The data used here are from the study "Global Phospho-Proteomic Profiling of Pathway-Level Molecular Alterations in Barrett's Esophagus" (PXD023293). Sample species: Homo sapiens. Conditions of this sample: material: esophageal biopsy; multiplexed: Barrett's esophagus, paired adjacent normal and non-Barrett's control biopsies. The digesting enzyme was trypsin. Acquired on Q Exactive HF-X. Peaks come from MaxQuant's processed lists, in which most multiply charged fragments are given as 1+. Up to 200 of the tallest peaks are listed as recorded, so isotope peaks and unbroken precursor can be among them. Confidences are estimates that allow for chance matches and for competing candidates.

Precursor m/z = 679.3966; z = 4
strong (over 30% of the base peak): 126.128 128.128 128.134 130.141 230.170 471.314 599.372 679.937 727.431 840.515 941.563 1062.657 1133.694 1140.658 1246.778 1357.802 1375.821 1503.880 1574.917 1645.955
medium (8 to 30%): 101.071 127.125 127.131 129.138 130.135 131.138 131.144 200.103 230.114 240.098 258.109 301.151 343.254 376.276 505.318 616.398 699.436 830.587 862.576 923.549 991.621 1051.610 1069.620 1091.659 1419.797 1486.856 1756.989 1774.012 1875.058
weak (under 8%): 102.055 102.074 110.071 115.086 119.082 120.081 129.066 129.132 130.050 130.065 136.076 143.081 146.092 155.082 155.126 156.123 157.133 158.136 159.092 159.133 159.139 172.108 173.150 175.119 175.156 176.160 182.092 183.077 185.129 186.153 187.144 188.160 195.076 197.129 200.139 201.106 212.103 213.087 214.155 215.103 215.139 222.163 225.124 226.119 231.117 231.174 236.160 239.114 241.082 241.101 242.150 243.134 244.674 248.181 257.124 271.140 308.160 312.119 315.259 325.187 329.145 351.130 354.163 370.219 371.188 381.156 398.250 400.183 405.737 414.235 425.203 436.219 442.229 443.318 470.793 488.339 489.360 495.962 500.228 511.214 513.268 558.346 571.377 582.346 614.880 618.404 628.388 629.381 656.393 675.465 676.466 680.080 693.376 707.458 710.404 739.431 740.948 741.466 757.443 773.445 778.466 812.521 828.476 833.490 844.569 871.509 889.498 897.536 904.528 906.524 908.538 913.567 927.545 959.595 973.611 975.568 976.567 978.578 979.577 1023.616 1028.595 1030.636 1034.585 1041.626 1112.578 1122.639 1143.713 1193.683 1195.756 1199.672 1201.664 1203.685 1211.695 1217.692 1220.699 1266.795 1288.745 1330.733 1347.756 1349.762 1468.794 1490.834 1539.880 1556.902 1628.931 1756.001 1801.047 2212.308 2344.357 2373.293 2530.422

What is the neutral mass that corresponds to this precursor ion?
The m/z less the proton mass (1.00728), all multiplied by 4, is 2713.557 Da.

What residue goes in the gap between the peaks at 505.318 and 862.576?
Here the gap is 357.258, a match for lysine (K) with a TMT 6/10/11-plex tag with its residue mass of 357.258.

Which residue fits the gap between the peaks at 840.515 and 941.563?
A gap of 101.048 fits threonine (T), residue mass 101.048.

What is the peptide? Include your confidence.
  [+229.1629]-LQQQLTQAAQELAAEK[+229.1629]EK[+229.1629], firm

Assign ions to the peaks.
immonium Q: 101.071
immonium E: 102.055
immonium Q isotope: 102.074
internal-AA-CO: 115.086
reporter ion: 126.128
reporter ion: 127.125
reporter ion: 127.131
reporter ion: 128.128
reporter ion: 128.134
reporter ion: 129.132
reporter ion: 129.138
reporter ion: 130.135
reporter ion: 130.141
reporter ion: 131.138
reporter ion: 131.144
internal-AA: 143.081
internal-LA-CO: 157.133
internal-QA-CO: 172.108
internal-LA: 185.129
internal-LT-CO: 187.144
internal-LT-H2O: 197.129
internal-QA: 200.103
internal-QA isotope: 201.106
internal-TQ-H2O: 212.103
internal-QL-CO: 214.155
internal-LT: 215.139
internal-EL-H2O: 225.124
internal-TQ: 230.114
whole tag: 230.170
internal-TQ isotope: 231.117
whole tag isotope: 231.174
internal-QE-H2O: 240.098
internal-QE-H2O isotope: 241.101
internal-QL: 242.150
internal-EL: 243.134
internal-QQ: 257.124
internal-QE: 258.109
internal-QAA: 271.140
internal-TQA: 301.151
a(1): 315.259
internal-AQE: 329.145
b(1): 343.254
y(1): 376.276
internal-AAQE: 400.183
internal-LTQA: 414.235
internal-AQEL: 442.229
a(2): 443.318
b(2): 471.314
y(2): 505.318
y(6)-H2O^2: 558.346
a(3): 571.377
b(3)-NH3: 582.346
b(3): 599.372
internal-AAEK[+229.1629]: 629.381
a(4): 699.436
b(4)-NH3: 710.404
b(4): 727.431
a(5): 812.521
b(5): 840.515
y(3)-H2O: 844.569
y(3): 862.576
a(6): 913.567
b(6)-H2O: 923.549
b(6): 941.563
y(4)-H2O: 973.611
y(4): 991.621
a(7): 1041.626
b(7)-H2O: 1051.610
y(5): 1062.657
b(7): 1069.620
y(16)^2: 1122.639
y(6): 1133.694
b(8): 1140.658
b(9)-H2O: 1193.683
b(9): 1211.695
y(7): 1246.778
y(8)-H2O: 1357.802
y(8): 1375.821
b(11): 1468.794
y(9)-NH3: 1486.856
y(9): 1503.880
y(10)-H2O: 1556.902
y(10): 1574.917
y(11)-NH3: 1628.931
y(11): 1645.955
y(12)-H2O: 1756.001
y(12)-NH3: 1756.989
y(12): 1774.012
y(13): 1875.058

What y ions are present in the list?
y1, y2, y3, y4, y5, y6, y7, y8, y9, y10, y11, y12, y13 and y16.

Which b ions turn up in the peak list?
b1, b2, b3, b4, b5, b6, b7, b8, b9 and b11.

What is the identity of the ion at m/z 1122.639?
The identity of the m/z 1122.639 peak is y(16)^2: the last 16 residues (QQLTQAAQELAAEKEK), charge 2+.